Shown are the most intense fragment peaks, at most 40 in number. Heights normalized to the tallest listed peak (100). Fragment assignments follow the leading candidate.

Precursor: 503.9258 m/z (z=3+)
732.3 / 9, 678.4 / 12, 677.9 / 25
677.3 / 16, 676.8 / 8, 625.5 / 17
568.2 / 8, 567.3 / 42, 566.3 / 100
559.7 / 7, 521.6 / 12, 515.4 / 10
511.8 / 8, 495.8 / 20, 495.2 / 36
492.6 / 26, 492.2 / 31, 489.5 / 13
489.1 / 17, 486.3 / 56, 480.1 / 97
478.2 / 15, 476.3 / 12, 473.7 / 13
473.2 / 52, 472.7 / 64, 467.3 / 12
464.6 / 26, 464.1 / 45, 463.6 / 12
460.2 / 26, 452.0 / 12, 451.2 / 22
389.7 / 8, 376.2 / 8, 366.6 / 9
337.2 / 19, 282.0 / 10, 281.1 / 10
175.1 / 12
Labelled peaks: y1 175.1, y4 489.5, y6 732.3, y6++ 366.6, y8++ 472.7, b3 566.3, b5++ 389.7, b3 isotope 567.3
Sequence: [TMTpro]-GGFPDNENLSR, probability 90%
PTMs: a TMTpro tag on the N-terminus | Formula: C58[13C]7H101N17[15N]2O22 | Error: +0.8 ppm | Explained intensity: 27% | Bond coverage: 4 of 10 | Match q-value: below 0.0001 | Order taken from the database: G1-F3, P4-D5, N6-E7, N8-S10

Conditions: The origin of the sample is Streptomyces formicae. Experimental condition: material: whole-cell biomass; medium: SFM agar; time: 5 days growth. Protein cleavage by trypsin. The instrument was Orbitrap Eclipse, and the fragmentation method was CID. Low-resolution MS/MS; allow 0.5 m/z on fragment masses.